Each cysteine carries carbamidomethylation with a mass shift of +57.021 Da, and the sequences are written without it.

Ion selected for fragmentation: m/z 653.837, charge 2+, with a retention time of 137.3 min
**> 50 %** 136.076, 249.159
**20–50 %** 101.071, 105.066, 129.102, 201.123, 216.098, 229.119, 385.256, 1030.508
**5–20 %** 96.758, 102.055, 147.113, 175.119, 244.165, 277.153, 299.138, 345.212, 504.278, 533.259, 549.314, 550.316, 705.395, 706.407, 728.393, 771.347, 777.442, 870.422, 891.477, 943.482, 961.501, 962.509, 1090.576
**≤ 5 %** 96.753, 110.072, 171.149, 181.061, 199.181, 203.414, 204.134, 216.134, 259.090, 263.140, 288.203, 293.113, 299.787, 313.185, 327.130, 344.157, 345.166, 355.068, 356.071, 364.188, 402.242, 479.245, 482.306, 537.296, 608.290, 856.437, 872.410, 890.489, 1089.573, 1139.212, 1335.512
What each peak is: 175.12 = y1 | 288.20 = y2 | 385.26 = y3 | 728.39 = y6 | 856.44 = y7 | 943.48 = y8 | 1030.51 = y9 | 277.15 = b2 | 364.19 = b3 | 249.16 = a2 | 101.07 = imm. Q | 102.06 = imm. E | 136.08 = imm. Y
Best hit: YISSQVEDPIR, very strong
Modified residues: none; Formula: C57H91N15O20; Theoretical neutral mass: 1305.6565 Da; Explained intensity: 42%; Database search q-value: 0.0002; Source protein: U5 small nuclear ribonucleoprotein 200 kDa helicase (TRIADDRAFT_51100, B3SBW2); Observed mass: 1305.659 Da; Residues the ladder does not order: Y1-I2, V6-D8

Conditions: Taxonomy: Trichoplax sp. H2. The sample: material: whole animals. Proteolytic enzyme: trypsin. Which instrument and fragmentation? Q Exactive and HCD.